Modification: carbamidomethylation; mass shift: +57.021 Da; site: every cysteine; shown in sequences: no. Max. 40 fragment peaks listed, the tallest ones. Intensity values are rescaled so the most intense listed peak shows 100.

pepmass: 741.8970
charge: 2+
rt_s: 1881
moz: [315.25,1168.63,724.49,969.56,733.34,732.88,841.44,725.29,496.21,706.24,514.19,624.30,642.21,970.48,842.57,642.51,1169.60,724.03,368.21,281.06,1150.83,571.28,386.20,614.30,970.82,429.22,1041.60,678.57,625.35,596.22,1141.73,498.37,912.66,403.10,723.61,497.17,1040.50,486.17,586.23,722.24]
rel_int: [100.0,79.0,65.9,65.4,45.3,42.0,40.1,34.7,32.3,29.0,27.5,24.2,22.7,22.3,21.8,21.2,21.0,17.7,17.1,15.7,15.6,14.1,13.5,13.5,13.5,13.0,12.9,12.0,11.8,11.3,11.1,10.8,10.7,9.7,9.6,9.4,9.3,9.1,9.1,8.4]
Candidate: AQAATAGATPGTAVPAK
Probability: 99%
Close rivals: none in contention
Mods: none; Theoretical neutral mass: 1481.7838 Da; Bonds covered: 7 of 16; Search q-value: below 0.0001; Organism: Prymnesium parvum; Residues whose order the peaks leave open: A1-A4, T9-G11, T12-V14, P15-K17
Fragment matches: 315.25 y3; 496.21 b6-18; 514.19 b6; 571.28 b7; 586.23 y6; 614.30 a8; 624.30 b8-18; 642.21 b8 or y15^2; 733.34 parent-18^2; 841.44 y9; 842.57 y9+i; 912.66 y10; 969.56 y11; 970.48 y11+i; 1040.50 y12; 1141.73 y13; 1168.63 b14; 1169.60 b14+i

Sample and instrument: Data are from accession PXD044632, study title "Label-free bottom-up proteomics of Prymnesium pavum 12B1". The biological material was derived from Prymnesium parvum. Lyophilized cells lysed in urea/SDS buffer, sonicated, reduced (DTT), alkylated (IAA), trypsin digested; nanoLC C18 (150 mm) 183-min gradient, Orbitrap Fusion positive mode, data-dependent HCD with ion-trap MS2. The sample: strain: 12B1; material: lyophilized cell pellet; extract: tryptic peptides (urea/SDS lysate). Enzyme: trypsin. Spectra were recorded on Orbitrap Fusion using CID fragmentation. Fragment m/z values are accurate only to about 0.5.